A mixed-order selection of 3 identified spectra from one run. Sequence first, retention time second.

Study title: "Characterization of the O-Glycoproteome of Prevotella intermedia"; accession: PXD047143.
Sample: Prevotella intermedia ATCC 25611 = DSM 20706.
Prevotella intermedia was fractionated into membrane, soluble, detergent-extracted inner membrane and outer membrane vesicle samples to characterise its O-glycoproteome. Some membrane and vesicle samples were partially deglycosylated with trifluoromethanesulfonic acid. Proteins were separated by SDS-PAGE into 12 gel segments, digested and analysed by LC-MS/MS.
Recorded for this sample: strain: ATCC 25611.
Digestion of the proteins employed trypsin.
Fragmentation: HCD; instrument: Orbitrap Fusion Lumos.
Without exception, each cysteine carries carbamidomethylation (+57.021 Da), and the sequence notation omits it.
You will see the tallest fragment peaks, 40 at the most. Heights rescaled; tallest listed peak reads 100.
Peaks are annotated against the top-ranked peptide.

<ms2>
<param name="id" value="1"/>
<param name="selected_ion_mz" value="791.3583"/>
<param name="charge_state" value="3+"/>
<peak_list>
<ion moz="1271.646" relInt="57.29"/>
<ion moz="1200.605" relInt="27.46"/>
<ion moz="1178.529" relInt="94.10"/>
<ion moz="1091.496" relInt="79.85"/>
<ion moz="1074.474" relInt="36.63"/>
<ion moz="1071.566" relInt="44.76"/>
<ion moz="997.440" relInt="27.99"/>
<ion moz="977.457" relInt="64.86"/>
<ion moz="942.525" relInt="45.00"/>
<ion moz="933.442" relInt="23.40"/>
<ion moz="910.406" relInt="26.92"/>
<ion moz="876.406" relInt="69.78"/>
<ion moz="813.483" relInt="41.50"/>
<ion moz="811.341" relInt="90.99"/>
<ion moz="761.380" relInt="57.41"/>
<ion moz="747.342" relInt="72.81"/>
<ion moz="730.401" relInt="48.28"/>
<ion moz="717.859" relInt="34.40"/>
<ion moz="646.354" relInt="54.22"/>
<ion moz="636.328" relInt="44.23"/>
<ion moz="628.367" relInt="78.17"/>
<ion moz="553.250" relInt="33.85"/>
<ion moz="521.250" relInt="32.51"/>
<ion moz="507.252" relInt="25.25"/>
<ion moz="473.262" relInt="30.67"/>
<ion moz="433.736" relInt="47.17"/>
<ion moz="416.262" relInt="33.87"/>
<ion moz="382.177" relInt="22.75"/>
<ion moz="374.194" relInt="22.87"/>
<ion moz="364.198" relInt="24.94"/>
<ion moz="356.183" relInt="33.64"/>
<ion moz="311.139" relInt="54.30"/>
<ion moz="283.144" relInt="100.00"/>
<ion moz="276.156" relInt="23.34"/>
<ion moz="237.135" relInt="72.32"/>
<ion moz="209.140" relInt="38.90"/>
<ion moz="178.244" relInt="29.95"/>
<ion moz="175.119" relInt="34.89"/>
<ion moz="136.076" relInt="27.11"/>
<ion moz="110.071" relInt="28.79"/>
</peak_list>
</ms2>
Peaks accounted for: [(1178.53, "y10"), (1091.50, "y9"), (237.14, "b2"), (876.41, "y7"), (977.46, "y8"), (761.38, "y6"), (646.35, "y5"), (730.40, "b7"), (209.14, "a2"), (1074.47, "y9-NH3"), (175.12, "y1"), (416.26, "y3"), (356.18, "b3-H2O"), (473.26, "b4"), (110.07, "H immonium"), (374.19, "b3")]
Suggested sequence: HVHVSGLMMMASNTDDTEQIR (prob. 0.90)
RT (min): 25.5

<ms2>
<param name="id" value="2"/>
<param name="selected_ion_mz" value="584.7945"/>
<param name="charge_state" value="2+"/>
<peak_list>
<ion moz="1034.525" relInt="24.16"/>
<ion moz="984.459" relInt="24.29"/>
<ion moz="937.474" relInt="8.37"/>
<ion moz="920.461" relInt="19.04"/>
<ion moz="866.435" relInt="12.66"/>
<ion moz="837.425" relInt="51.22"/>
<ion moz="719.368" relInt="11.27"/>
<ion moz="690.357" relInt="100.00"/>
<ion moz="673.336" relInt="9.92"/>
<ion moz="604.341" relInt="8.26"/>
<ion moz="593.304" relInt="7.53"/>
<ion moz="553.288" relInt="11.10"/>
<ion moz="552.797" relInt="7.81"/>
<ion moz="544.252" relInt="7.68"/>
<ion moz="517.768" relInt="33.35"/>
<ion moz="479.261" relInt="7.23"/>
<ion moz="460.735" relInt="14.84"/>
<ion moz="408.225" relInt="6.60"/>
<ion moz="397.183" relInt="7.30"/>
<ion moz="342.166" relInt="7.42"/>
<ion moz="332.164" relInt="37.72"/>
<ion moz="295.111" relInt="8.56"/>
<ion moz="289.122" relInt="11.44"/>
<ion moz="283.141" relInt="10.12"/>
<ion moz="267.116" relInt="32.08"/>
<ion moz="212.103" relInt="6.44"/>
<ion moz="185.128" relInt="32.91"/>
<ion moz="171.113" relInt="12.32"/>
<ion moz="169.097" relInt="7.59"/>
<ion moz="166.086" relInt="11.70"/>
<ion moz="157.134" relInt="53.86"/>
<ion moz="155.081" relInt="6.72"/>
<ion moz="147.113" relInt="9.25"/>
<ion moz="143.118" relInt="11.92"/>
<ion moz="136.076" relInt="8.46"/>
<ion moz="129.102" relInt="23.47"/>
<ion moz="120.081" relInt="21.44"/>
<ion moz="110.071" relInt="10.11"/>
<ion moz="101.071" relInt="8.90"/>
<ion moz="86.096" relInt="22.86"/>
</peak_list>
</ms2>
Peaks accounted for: [(690.36, "y6"), (157.13, "a2"), (837.43, "y7"), (332.16, "b3"), (185.13, "b2"), (267.12, "int. M(+15.99)F-CO"), (984.46, "y8"), (129.10, "y1-H2O"), (86.10, "L/I immonium"), (120.08, "F immonium"), (920.46, "y8-CH4SO"), (283.14, "int. PNA"), (673.34, "y6-NH3"), (147.11, "y1"), (295.11, "int. M(+15.99)F"), (552.80, "precursor-CH4SO(2+)"), (544.25, "int. PNANF"), (593.30, "y5"), (397.18, "int. PNAN"), (479.26, "y4"), (408.23, "y3"), (212.10, "int. PN")]
Suggested sequence: AIM(+15.99)FPNANFK (prob. 0.99)
RT (min): 36.5

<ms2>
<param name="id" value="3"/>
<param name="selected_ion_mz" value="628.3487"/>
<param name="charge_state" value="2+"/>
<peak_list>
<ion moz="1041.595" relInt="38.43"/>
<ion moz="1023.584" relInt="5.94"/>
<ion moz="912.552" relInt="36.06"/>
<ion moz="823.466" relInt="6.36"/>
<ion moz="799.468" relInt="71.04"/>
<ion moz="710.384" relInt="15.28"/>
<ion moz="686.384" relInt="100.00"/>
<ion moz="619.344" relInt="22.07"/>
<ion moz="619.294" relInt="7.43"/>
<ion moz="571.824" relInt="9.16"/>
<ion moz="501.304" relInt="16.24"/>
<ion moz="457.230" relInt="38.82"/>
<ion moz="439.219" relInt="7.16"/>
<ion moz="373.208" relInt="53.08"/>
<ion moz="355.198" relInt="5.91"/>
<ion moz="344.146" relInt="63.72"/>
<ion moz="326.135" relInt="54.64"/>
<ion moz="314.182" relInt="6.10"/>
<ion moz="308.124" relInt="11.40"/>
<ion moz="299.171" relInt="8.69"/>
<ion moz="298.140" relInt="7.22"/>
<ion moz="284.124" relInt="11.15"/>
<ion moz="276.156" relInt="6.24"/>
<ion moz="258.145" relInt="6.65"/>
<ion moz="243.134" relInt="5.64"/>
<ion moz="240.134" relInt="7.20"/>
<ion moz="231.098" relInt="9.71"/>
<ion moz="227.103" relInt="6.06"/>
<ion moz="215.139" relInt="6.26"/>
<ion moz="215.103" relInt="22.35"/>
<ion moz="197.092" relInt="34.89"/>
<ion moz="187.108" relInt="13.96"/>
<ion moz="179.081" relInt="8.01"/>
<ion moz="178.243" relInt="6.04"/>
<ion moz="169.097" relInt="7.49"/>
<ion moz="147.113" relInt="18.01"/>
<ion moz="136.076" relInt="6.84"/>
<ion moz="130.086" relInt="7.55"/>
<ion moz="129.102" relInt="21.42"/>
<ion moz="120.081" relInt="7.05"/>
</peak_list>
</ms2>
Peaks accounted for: [(686.38, "y6"), (799.47, "y7"), (344.15, "b3"), (326.14, "b3-H2O"), (373.21, "y3"), (457.23, "b4"), (1041.60, "y9"), (912.55, "y8"), (197.09, "b2-H2O"), (215.10, "b2"), (619.34, "precursor-H2O(2+)"), (129.10, "y1-H2O"), (147.11, "y1"), (501.30, "y4"), (187.11, "a2"), (231.10, "int. TE"), (571.82, "y10(2+)"), (299.17, "int. LGQ"), (130.09, "y1-NH3"), (439.22, "b4-H2O"), (258.15, "y2-H2O"), (215.14, "int. EL-CO"), (276.16, "y2"), (314.18, "int. GQK"), (227.10, "int. PE"), (1023.58, "y9-H2O"), (355.20, "y3-H2O"), (243.13, "int. EL")]
Suggested sequence: (+42.01)-ATELLGQKPEK (prob. 0.90)
RT (min): 26.1